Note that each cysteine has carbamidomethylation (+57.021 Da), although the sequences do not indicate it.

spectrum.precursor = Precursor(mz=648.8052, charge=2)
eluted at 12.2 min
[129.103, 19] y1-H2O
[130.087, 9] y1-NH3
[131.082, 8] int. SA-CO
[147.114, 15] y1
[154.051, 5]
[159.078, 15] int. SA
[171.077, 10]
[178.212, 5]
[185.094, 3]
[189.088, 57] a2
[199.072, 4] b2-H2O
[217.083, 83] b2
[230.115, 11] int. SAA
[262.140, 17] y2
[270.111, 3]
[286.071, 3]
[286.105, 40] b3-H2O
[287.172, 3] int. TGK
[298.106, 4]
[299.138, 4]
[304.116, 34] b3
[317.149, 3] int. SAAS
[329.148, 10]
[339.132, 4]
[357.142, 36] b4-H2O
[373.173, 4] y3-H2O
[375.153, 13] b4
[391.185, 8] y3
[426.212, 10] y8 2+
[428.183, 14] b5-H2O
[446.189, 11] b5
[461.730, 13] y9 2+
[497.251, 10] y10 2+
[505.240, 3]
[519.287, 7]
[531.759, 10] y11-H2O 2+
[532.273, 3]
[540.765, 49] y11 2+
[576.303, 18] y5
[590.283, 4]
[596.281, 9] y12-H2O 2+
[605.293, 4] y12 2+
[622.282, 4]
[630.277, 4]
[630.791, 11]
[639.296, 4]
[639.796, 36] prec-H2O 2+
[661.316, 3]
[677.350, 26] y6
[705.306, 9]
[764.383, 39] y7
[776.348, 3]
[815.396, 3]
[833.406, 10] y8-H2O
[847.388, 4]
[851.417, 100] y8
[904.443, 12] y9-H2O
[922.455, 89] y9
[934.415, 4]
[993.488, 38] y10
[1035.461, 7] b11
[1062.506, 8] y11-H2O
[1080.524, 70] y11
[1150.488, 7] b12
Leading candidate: SESAASSTGKEDK
Certainty: 99%
PTMs: none
Chemical formula: C50H85N15O25
Calculated mass: 1295.5841 Da
Mass error: +9.1 ppm
Backbone bonds with an ion: 11 of 12
Precursor neutral mass: 1295.596 Da
Order not fixed by the main ion series: G9-K10

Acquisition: The spectra come from Orbitrap Fusion ETD, and fragmentation was by HCD. Origin: chemical peptide synthesis.